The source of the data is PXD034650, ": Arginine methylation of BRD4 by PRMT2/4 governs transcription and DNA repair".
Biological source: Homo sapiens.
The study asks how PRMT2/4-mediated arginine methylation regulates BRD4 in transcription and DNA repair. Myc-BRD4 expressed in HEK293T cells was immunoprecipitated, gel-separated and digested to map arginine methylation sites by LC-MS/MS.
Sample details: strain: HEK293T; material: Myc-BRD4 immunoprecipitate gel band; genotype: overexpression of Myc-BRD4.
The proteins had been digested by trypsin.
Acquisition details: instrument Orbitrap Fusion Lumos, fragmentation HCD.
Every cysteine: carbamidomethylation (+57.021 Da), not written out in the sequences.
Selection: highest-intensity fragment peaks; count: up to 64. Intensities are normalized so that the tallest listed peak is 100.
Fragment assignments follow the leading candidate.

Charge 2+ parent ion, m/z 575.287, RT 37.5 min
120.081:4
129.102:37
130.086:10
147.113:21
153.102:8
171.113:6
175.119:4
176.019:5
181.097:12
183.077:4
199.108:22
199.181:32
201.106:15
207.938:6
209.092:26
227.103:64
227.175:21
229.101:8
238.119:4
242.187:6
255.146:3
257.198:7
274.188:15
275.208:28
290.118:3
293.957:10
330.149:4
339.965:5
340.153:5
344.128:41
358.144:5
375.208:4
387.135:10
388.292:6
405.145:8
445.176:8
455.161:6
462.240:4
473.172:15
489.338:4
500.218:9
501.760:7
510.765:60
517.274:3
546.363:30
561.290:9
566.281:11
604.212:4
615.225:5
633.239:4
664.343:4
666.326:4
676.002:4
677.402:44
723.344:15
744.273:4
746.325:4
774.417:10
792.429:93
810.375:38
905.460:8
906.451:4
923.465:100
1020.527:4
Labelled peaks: 147.113 = y1 | 275.208 = y2 | 388.292 = y3 | 489.338 = y4 | 546.363 = y5 | 677.402 = y6 | 792.429 = y7 | 923.465 = y8 | 462.240 = y8++ | 1020.527 = y9 | 510.765 = y9++ | 227.103 = b2 | 358.144 = b3 | 473.172 = b4 | 604.212 = b5 | 129.102 = y1-H2O | 130.086 = y1-NH3 | 257.198 = y2-H2O | 774.417 = y7-H2O | 905.460 = y8-H2O | 906.451 = y8-NH3 | 501.760 = y9-H2O++ | 209.092 = b2-H2O | 455.161 = b4-H2O | 744.273 = b7-H2O | 199.108 = a2 | 330.149 = a3 | 445.176 = a4 | 566.281 = precursor-H2O++ | 201.106 = internal PM-CO | 229.101 = internal PM | 242.187 = internal IK | 290.118 = internal MGT | 344.128 = internal PMD | 405.145 = internal DMGT | 633.239 = internal PMDMGT
Best match: (+27.99)-TPMDMGTIKK (confidence 0.45); else T(+27.99)PMDMGTIKK (confidence 0.45)
The fragments leave the site open.
Protein's organism: Homo sapiens | Precursor neutral mass: 1148.559 Da